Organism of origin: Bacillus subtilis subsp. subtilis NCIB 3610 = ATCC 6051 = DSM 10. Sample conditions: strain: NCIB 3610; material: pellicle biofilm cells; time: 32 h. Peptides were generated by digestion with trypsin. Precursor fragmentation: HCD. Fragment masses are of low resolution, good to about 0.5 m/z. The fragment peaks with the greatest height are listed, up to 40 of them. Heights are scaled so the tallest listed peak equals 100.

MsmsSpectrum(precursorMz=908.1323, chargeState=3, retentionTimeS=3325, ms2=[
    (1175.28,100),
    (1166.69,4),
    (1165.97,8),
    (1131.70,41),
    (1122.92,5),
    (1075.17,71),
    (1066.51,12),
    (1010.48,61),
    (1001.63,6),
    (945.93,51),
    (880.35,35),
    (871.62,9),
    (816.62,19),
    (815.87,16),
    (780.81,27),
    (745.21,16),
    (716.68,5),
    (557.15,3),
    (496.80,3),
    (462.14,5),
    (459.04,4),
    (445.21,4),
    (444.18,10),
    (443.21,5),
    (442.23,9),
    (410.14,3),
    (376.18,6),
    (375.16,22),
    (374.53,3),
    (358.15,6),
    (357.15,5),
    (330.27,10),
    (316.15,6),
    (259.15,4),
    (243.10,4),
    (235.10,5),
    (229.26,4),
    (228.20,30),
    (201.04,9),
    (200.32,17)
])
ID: NLFSLEEMQAAGYIYHSIGRPAVR (confidence 0.99)
Elemental formula: C122H188N34O35S
Calculated monoisotopic mass: 2721.3697 Da
Error: +2.0 ppm
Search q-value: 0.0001
Protein's organism: Bacillus subtilis
Interpreted peaks: 442.23: y(4), 496.80: y(9)++, 745.21: y(13)++, 780.81: y(14)++, 815.87: y(15)++, 880.35: y(16)++, 945.93: y(17)++, 1010.48: y(18)++, 228.20: b(2), 375.16: b(3), 462.14: b(4), 357.15: b(3)-H2O, 358.15: b(3)-NH3, 444.18: b(4)-H2O, 557.15: b(5)-H2O, 376.18: b(3) M+1